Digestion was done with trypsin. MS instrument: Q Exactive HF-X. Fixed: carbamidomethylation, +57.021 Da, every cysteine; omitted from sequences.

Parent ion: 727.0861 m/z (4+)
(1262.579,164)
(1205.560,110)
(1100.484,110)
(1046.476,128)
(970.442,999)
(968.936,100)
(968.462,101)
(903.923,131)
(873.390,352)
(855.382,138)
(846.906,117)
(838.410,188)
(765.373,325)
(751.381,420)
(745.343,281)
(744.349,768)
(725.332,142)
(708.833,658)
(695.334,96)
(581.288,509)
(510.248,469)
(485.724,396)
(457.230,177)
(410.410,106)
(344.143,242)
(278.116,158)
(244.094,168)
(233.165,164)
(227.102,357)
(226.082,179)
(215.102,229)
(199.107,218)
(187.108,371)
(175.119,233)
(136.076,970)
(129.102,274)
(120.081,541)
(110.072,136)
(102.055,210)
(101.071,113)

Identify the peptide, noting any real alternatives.
DVELMHIHTEGPGLYNEPEYAGMFR
Assignment confidence: very strong, 99%

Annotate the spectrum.
y1 175.119
y4 510.248
y5 581.288
y6 744.349
y7 873.390
y8 970.442
y8++ 485.724
y12++ 745.343
b2 215.102
b3 344.143
b4 457.230
b6 725.332
b7 838.410
b10 1205.560
b11 1262.579
b13++ 708.833
b14++ 765.373
b15++ 846.906
b16++ 903.923
b17++ 968.462
y7-H2O 855.382
a2 187.108
internal-EP-CO 199.107
internal-NE-H2O 226.082
internal-EP 227.102
internal-NE 244.094
internal-YN 278.116
Imm-E 102.055
Imm-H 110.072
Imm-F 120.081
Imm-Y 136.076

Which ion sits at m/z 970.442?
The peak at m/z 970.442 is assigned to y8, which represents the last 8 residues (PEYAGMFR), charge 1+.

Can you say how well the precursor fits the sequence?
From the calculated m/z, 727.0876, an error of -2.0 ppm follows.